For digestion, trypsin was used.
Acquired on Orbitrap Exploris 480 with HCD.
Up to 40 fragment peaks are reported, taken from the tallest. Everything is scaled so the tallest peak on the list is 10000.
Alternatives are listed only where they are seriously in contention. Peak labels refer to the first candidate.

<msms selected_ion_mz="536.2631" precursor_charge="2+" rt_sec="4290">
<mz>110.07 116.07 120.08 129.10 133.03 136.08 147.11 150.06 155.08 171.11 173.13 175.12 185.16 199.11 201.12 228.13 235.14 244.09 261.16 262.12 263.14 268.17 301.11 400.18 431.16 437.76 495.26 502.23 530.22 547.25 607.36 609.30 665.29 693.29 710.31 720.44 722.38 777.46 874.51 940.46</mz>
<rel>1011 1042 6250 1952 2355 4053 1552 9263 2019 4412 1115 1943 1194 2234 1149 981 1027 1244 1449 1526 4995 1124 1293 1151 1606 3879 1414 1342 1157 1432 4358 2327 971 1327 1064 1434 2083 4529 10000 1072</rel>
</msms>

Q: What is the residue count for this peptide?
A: Residue count: 9.

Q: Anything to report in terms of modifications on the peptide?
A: The answer is no.

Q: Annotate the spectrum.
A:
m/z 150.06: y1 +M
m/z 263.14: y2 +L
m/z 262.12: b2 +FN
m/z 547.25: b5 +EGV
m/z 710.31: b6 +Y
m/z 431.16: b4-NH3
m/z 530.22: b5-NH3
m/z 693.29: b6-NH3
m/z 301.11: internal NEG
m/z 400.18: internal NEGV
m/z 120.08: immonium F
m/z 136.08: immonium Y

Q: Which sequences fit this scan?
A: FNEGVYVLM
Conf.: 99%

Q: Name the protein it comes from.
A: Small ribosomal subunit protein bS6 (rpsF, A0A857DPB0), residues 55 to 63.